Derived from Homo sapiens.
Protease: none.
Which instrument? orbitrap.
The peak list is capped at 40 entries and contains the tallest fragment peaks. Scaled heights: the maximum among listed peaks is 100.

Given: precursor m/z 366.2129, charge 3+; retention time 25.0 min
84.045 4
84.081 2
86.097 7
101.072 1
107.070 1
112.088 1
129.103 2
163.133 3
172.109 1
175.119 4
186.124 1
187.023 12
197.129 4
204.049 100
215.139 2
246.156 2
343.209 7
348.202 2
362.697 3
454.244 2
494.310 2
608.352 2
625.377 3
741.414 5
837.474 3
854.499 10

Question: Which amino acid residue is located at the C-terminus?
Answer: R, that is, arginine.

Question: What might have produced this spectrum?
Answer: EILRNQPAR
Assignment confidence: 0.99

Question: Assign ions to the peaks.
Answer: 84.045: imm. E-H2O, 86.097: imm. L/I, 101.072: imm. Q, 112.088: imm. R-NH3, 172.109: y3++, 175.119: y1, 215.139: a2, 246.156: y2, 343.209: y3, 362.697: y6-NH3++, 454.244: y4-NH3, 494.310: b4-H2O, 608.352: b5-H2O, 741.414: y6, 837.474: y7-NH3, 854.499: y7

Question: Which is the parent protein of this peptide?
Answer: CLIP-associating protein 1 (CLASP1, Q7Z460), residues 1372 to 1380.

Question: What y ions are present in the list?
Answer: y1, y2, y3, y6 and y7.